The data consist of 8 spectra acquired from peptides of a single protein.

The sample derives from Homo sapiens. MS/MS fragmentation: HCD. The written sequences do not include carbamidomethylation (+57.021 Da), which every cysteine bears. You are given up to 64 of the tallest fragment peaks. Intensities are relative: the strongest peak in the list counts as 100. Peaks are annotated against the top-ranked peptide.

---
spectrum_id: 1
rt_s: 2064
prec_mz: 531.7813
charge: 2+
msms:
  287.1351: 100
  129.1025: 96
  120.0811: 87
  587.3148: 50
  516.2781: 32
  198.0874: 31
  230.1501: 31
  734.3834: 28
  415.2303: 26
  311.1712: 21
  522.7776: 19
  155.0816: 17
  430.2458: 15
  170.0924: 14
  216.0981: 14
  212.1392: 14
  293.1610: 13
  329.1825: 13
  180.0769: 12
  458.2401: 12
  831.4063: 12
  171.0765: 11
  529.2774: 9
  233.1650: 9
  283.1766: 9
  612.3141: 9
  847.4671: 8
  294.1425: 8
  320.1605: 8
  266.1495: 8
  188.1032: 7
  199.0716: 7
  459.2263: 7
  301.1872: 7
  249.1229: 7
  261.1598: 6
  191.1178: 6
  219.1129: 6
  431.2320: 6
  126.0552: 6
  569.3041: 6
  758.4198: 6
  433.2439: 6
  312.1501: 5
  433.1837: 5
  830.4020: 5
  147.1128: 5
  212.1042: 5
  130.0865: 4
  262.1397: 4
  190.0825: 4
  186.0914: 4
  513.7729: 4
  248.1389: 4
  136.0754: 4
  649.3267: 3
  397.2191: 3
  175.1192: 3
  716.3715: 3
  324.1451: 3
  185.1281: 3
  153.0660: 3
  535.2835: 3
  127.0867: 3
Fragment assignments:
190.0825	y3
287.1351	y4
415.2303	y5
516.2781	y6
587.3148	y7
734.3834	y8
847.4671	y9
216.0981	b2
329.1825	b3
569.3041	y7-H2O
716.3715	y8-H2O
198.0874	b2-H2O
199.0716	b2-NH3
311.1712	b3-H2O
458.2401	b4-H2O
459.2263	b4-NH3
529.2774	b5-H2O
758.4198	b7-H2O
188.1032	a2
301.1872	a3
522.7776	precursor-H2O++
127.0867	internal PG-CO
155.0816	internal PG
191.1178	internal FA-CO
212.1042	internal PGG
212.1392	internal TK-H2O
219.1129	internal FA
230.1501	internal TK
233.1650	internal LF-CO
261.1598	internal LF
283.1766	internal KPG
320.1605	internal FAT
433.2439	internal LFAT
120.0811	imm F
Candidate: QSLFATKPGGG (0.99)

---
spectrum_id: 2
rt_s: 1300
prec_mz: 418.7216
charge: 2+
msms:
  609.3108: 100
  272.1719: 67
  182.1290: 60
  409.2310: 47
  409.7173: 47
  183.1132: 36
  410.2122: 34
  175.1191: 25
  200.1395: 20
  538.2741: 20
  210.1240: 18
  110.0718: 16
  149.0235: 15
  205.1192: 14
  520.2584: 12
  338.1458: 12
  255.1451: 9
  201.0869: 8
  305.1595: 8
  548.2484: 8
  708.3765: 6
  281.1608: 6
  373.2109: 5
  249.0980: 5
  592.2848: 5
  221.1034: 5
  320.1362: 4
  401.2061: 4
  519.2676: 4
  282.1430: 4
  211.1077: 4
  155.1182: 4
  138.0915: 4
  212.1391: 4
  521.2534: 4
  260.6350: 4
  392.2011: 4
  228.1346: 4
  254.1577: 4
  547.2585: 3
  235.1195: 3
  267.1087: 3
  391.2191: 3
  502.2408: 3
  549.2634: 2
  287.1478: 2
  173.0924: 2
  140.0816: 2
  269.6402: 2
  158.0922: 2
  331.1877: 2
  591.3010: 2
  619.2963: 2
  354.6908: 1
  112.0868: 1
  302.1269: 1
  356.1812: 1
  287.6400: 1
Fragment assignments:
175.1191	y1
272.1719	y2
409.2310	y3
538.2741	y4
269.6402	y4++
609.3108	y5
305.1595	y5++
708.3765	y6
354.6908	y6++
228.1346	b2
158.0922	y1-NH3
255.1451	y2-NH3
391.2191	y3-H2O
392.2011	y3-NH3
520.2584	y4-H2O
260.6350	y4-H2O++
591.3010	y5-H2O
592.2848	y5-NH3
210.1240	b2-H2O
211.1077	b2-NH3
281.1608	b3-H2O
282.1430	b3-NH3
547.2585	b5-H2O
548.2484	b5-NH3
200.1395	a2
409.7173	precursor-H2O++
410.2122	precursor-NH3++
173.0924	internal AE-CO
201.0869	internal AE
235.1195	internal HP
249.0980	internal EH-H2O
267.1087	internal EH
320.1362	internal AEH-H2O
338.1458	internal AEH
110.0718	imm H
112.0868	imm R-NH3
Candidate: QVAEHPR (0.99)

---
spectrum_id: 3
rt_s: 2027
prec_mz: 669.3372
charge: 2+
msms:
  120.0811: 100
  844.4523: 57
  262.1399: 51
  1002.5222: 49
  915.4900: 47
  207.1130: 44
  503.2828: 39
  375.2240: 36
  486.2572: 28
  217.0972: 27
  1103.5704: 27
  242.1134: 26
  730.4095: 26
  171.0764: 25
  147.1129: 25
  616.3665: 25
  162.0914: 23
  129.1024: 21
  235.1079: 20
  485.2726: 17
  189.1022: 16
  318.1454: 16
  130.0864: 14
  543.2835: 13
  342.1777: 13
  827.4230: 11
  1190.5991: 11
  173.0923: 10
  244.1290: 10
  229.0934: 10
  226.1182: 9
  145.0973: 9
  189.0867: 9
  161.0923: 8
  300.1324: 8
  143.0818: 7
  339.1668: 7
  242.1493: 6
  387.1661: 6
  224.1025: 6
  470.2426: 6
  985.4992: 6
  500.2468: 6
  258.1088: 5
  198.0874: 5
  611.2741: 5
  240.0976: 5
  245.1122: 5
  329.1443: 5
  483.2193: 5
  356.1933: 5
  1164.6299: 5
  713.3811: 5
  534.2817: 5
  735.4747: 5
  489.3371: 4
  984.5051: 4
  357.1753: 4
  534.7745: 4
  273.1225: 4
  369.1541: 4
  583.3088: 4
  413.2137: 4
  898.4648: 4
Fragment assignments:
147.1129	y1
262.1399	y2
375.2240	y3
503.2828	y4
616.3665	y5
730.4095	y6
844.4523	y7
915.4900	y8
1002.5222	y9
1103.5704	y10
1190.5991	y11
235.1079	b2
129.1024	y1-H2O
130.0864	y1-NH3
244.1290	y2-H2O
245.1122	y2-NH3
485.2726	y4-H2O
486.2572	y4-NH3
713.3811	y6-NH3
827.4230	y7-NH3
898.4648	y8-NH3
984.5051	y9-H2O
985.4992	y9-NH3
543.2835	y10-H2O++
217.0972	b2-H2O
318.1454	b3-H2O
207.1130	a2
161.0923	internal ST-CO
171.0764	internal ST-H2O
189.0867	internal ST
229.0934	internal NN
242.1493	internal IQ
300.1324	internal ANN
342.1777	internal NNI
356.1933	internal NIQ
357.1753	internal QID
413.2137	internal ANNI
120.0811	imm F
Candidate: FSTSANNIQIDK (0.99)

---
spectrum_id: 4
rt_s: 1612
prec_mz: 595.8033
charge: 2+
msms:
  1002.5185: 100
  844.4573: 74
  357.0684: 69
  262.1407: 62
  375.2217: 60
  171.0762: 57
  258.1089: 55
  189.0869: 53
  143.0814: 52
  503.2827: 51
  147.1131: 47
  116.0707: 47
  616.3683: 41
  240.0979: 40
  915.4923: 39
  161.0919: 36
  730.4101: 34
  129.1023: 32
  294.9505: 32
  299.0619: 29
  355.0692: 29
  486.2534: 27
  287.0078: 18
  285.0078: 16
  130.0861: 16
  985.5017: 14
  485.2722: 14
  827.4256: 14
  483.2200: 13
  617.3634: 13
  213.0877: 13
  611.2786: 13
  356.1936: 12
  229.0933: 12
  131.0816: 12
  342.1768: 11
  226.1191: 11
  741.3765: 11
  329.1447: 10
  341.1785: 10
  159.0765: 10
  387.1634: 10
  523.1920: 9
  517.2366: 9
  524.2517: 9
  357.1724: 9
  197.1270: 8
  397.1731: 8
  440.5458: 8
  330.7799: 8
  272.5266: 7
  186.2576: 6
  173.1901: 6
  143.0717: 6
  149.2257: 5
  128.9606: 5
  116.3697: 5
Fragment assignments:
147.1131	y1
262.1407	y2
375.2217	y3
503.2827	y4
616.3683	y5
730.4101	y6
844.4573	y7
915.4923	y8
1002.5185	y9
189.0869	b2
129.1023	y1-H2O
130.0861	y1-NH3
485.2722	y4-H2O
486.2534	y4-NH3
827.4256	y7-NH3
985.5017	y9-NH3
171.0762	b2-H2O
258.1089	b3-H2O
329.1447	b4-H2O
161.0919	a2
131.0816	internal SA-CO
159.0765	internal SA
229.0933	internal NN
342.1768	internal NNI
356.1936	internal NIQ
387.1634	internal SANN
Candidate: STSANNIQIDK (0.99)

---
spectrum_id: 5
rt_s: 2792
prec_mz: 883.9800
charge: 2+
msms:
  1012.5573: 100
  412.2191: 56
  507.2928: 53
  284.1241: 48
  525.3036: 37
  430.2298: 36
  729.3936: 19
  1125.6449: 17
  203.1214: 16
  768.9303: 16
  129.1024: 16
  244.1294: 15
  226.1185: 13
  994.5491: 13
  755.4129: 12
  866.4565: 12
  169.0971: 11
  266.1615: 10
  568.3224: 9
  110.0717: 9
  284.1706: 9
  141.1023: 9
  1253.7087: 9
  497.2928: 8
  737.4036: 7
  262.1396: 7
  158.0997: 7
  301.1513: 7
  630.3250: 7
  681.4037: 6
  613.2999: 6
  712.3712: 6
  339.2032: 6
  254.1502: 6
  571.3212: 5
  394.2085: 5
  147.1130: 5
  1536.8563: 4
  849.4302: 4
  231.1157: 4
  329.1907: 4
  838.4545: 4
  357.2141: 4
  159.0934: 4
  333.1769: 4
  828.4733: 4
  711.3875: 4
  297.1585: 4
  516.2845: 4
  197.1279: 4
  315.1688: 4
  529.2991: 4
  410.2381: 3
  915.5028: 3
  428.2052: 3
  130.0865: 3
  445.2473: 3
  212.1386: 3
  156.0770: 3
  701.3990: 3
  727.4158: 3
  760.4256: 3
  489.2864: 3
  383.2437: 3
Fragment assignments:
147.1130	y1
284.1706	y2
383.2437	y3
568.3224	y5
681.4037	y6
828.4733	y7
915.5028	y8
1012.5573	y9
1125.6449	y10
1536.8563	y14
768.9303	y14++
231.1157	b2
755.4129	b7
129.1024	y1-H2O
130.0865	y1-NH3
266.1615	y2-H2O
994.5491	y9-H2O
760.4256	y14-NH3++
737.4036	b7-H2O
203.1214	a2
727.4158	a7
284.1241	internal PAD
315.1688	internal ADK
357.2141	internal DKL
412.2191	internal PADK
445.2473	internal LPSF
516.2845	internal PSFLA
525.3036	internal PADKL
630.3250	internal PSFLAN
110.0717	imm H
Candidate: MVPADKLPSFLANVHK (0.99)

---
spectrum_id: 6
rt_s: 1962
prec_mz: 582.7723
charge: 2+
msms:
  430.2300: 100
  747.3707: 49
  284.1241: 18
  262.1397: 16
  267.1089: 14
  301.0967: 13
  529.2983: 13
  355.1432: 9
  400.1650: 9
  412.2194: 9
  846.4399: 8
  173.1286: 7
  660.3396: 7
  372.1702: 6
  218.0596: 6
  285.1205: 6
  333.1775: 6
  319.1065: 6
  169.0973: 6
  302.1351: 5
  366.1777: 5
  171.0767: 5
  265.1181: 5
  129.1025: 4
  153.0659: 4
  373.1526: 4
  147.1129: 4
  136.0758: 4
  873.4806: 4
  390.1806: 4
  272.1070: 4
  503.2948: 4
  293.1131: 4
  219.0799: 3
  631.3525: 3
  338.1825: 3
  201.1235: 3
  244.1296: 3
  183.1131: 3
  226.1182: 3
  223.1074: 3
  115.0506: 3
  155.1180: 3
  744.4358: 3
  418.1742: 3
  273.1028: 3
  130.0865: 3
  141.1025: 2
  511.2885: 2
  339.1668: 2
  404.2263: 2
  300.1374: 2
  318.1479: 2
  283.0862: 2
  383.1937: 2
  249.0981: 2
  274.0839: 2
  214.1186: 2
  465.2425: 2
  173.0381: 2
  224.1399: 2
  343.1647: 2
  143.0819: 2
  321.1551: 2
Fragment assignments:
147.1129	y1
262.1397	y2
333.1775	y3
430.2300	y4
529.2983	y5
660.3396	y6
747.3707	y7
846.4399	y8
218.0596	b2
319.1065	b3
418.1742	b4
129.1025	y1-H2O
130.0865	y1-NH3
244.1296	y2-H2O
412.2194	y4-H2O
511.2885	y5-H2O
465.2425	y9-H2O++
301.0967	b3-H2O
400.1650	b4-H2O
390.1806	a4
141.1025	internal PA-CO
169.0973	internal PA
173.1286	internal TV-CO
183.1131	internal TV-H2O
201.1235	internal TV
219.0799	internal SM
284.1241	internal PAD
300.1374	internal VSM-H2O
318.1479	internal VSM
383.1937	internal VPAD
Candidate: GCTVSMVPADK (0.99)

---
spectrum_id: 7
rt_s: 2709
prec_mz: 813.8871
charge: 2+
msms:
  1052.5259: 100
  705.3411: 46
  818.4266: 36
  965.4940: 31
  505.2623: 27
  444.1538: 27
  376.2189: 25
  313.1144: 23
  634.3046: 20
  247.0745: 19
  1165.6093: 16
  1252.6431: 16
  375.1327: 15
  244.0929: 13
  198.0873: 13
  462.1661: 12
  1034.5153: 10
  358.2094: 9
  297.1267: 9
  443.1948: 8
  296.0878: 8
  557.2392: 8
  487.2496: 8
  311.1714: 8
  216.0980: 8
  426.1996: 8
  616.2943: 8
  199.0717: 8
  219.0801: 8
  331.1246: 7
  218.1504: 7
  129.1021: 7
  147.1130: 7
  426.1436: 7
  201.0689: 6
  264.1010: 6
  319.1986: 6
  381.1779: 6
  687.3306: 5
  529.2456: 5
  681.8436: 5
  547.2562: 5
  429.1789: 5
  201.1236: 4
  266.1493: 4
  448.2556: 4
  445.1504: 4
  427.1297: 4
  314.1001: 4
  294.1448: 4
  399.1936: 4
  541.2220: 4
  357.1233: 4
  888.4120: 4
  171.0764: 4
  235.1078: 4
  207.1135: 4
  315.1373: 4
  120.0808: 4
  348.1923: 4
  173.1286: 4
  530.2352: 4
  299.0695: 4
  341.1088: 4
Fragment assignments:
147.1130	y1
218.1504	y2
319.1986	y3
376.2189	y4
505.2623	y5
634.3046	y6
705.3411	y7
818.4266	y8
965.4940	y9
1052.5259	y10
1165.6093	y11
1252.6431	y12
247.0745	b2
375.1327	b3
462.1661	b4
129.1021	y1-H2O
201.1236	y2-NH3
358.2094	y4-H2O
487.2496	y5-H2O
616.2943	y6-H2O
687.3306	y7-H2O
1034.5153	y10-H2O
681.8436	y13-H2O++
357.1233	b3-H2O
444.1538	b4-H2O
557.2392	b5-H2O
219.0801	a2
198.0873	internal QS-H2O
207.1135	internal SF-CO
216.0980	internal QS
235.1078	internal SF
244.0929	internal DQ
313.1144	internal DQS-H2O
331.1246	internal DQS
348.1923	internal ISF
120.0808	imm F
Candidate: MDQSISFLAEEGTAK (0.99)

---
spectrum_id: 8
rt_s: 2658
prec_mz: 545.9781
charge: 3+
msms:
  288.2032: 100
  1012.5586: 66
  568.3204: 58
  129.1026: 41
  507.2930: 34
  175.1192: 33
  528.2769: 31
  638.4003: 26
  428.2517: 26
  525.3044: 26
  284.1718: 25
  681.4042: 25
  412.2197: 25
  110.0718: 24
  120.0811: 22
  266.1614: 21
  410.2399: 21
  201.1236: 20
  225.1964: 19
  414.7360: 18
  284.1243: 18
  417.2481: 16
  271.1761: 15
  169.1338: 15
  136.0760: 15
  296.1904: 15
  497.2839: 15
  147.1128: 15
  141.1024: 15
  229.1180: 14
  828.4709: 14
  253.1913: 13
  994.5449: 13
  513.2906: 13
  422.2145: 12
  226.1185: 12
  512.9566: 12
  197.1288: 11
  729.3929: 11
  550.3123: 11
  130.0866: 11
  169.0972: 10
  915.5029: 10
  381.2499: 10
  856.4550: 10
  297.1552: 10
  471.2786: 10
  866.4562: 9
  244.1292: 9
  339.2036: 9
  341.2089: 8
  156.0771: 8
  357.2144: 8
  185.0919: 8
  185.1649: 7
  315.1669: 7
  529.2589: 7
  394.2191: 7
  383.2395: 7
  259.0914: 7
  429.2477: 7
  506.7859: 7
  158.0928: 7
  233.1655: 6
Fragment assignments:
147.1128	y1
284.1718	y2
383.2395	y3
497.2839	y4
568.3204	y5
681.4042	y6
341.2089	y6++
828.4709	y7
414.7360	y7++
915.5029	y8
1012.5586	y9
506.7859	y9++
512.9566	y14+++
197.1288	b2
129.1026	y1-H2O
130.0866	y1-NH3
266.1614	y2-H2O
994.5449	y9-H2O
169.1338	a2
284.1243	internal PAD
315.1669	internal ADK
357.2144	internal DKL
412.2197	internal PADK
422.2145	internal ANVH
428.2517	internal ADKL
525.3044	internal PADKL
110.0718	imm H
120.0811	imm F
513.2906	y14+++ M+1
Candidate: VPADKLPSFLANVHK (0.99)

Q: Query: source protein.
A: N-acetylgalactosamine kinase (GALK2, Q01415).

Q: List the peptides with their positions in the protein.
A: QVAEHPR (12-18), FSTSANNIQIDK (91-102), STSANNIQIDK (92-102), MDQSISFLAEEGTAK (189-203), GCTVSMVPADK (406-416), MVPADKLPSFLANVHK (411-426), VPADKLPSFLANVHK (412-426), QSLFATKPGGG (441-451).

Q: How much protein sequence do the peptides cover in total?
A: 66 of 458 amino acid residues (14%).